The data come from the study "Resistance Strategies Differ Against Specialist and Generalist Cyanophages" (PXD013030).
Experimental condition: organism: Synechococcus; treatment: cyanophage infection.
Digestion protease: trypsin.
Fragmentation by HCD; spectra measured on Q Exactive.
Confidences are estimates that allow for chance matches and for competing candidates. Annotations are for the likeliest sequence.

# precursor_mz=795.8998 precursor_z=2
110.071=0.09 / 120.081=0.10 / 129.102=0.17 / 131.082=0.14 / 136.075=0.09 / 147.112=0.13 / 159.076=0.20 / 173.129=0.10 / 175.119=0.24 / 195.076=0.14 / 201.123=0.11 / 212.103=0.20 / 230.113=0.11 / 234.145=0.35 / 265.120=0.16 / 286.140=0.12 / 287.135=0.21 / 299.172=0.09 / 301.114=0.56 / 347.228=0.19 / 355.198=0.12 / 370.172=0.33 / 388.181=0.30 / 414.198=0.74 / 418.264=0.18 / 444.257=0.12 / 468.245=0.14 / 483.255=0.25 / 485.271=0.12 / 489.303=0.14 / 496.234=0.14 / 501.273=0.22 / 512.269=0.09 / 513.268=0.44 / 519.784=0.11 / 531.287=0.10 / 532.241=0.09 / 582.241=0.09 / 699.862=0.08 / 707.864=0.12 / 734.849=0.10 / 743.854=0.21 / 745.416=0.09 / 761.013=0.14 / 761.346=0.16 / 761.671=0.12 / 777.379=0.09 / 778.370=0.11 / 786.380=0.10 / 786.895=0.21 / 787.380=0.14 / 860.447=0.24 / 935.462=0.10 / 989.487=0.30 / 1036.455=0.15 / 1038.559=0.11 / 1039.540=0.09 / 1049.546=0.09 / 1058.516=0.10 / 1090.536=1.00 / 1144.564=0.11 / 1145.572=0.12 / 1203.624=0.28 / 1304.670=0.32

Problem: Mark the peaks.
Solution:
- y1 +K, 147.112
- y2 +S, 234.145
- y3 +L, 347.228
- y4 +A, 418.264
- y5 +A, 489.303
- y7 +QQ, 745.416
- y8 +D, 860.447
- y9 +E, 989.487
- y10 +T, 1090.536
- y11 +L, 1203.624
- y12 +T, 1304.670
- b2 +SA, 159.076
- b3 +Q, 287.135
- b4 +T, 388.181
- y1-H2O, 129.102
- y13-H2O++, 707.864
- b4-H2O, 370.172
- b5-H2O, 483.255
- a2, 131.082
- prec-H2O++, 786.895
- prec-NH3++, 787.380
- internal-LS-CO, 173.129
- internal-LS, 201.123
- internal-QT-H2O, 212.103
- internal-QT, 230.113

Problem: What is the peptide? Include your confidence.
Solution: SAQTLTEDQQAALSK
Posterior probability: 99%

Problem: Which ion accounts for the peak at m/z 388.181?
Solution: The ion at m/z 388.181 is b4, corresponding to the first 4 residues (SAQT), charge 1+.